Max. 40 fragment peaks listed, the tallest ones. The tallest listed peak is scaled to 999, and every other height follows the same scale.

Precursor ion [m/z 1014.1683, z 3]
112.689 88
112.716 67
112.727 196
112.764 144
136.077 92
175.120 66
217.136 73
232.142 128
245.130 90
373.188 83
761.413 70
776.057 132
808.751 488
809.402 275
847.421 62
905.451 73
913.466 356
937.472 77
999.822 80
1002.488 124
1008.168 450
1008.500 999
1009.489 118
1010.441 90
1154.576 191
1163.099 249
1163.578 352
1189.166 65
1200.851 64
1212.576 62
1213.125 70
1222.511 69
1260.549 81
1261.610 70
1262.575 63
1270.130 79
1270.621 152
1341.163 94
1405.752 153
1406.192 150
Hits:
- ETTGIDVPLSSDHFRYFASAVRTEEGR (prob. 60%)
- something else (prob. 40%)
Neutral mass: 3039.483 Da
Fragment matches: 136.077 imm(Y), 175.120 y1, 232.142 y2, 913.466 y15^2, 937.472 y25^3, 1008.168 prec-18^3, 1008.500 prec-17^3, 1154.576 y20-17^2, 1261.610 y22-17^2, 1270.130 y22^2, 1270.621 y22^2 M+1

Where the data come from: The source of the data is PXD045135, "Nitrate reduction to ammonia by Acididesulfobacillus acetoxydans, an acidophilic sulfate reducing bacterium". The sample was prepared from Acididesulfobacillus acetoxydans. Recorded for this sample: strain: DSM 29876; material: cells; medium: anoxic basal medium with glycerol and yeast extract; time: mid-exponential phase; treatment: sulfate as electron acceptor (20 mM sulfate). Proteins were digested with trypsin. Instrument: Orbitrap Exploris 480, HCD.